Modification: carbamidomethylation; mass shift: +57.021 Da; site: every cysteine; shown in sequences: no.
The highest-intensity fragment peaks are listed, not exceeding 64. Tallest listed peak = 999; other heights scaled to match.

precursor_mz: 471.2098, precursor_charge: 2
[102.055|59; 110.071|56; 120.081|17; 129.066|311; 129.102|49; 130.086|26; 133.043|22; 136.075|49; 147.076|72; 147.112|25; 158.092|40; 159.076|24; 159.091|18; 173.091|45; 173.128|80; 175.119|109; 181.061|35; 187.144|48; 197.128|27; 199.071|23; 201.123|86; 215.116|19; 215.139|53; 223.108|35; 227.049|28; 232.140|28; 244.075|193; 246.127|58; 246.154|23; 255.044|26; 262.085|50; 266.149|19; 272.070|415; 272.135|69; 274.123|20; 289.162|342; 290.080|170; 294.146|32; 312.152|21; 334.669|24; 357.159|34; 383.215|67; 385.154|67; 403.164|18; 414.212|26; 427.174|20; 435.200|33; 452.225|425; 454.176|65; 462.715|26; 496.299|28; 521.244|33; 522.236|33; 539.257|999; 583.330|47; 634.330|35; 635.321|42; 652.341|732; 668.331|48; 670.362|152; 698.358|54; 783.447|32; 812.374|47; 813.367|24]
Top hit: ECLSYGGR
Posterior probability: 0.99
Next best: none found
Formula: C38H60N12O14S
Calculated monoisotopic mass: 940.4073 Da
Error: -2.4 ppm
Share of listed intensity explained: 68%
Bonds covered: 7 of 7
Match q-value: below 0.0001
Measured neutral mass: 940.405 Da
Stretches of unproven order: none
Identified fragments: 102.055 = a1 | 133.043 = Imm-C(cam) | 136.075 = Imm-Y | 158.092 = y1-NH3 | 173.128 = internal LS-CO | 175.119 = y1 | 201.123 = internal LS | 215.116 = y2-NH3 | 232.140 = y2 | 246.127 = internal CL-CO | 262.085 = a2 | 272.070 = b2-H2O | 272.135 = y3-NH3 | 274.123 = internal CL | 289.162 = y3 | 290.080 = b2 | 385.154 = b3-H2O | 403.164 = b3 | 435.200 = y4-NH3 | 452.225 = y4 | 521.244 = y5-H2O | 522.236 = y5-NH3 | 539.257 = y5 | 634.330 = y6-H2O | 652.341 = y6 | 812.374 = y7

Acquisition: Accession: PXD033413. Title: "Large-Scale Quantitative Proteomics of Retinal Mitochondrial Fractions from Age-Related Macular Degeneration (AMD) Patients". This one is from Homo sapiens. Sample details: material: retinal pigment epithelium, organelle-enriched fraction; clinical group: early AMD (Minnesota Grading System stage 2). Protease used: trypsin. Run on Orbitrap Fusion Lumos.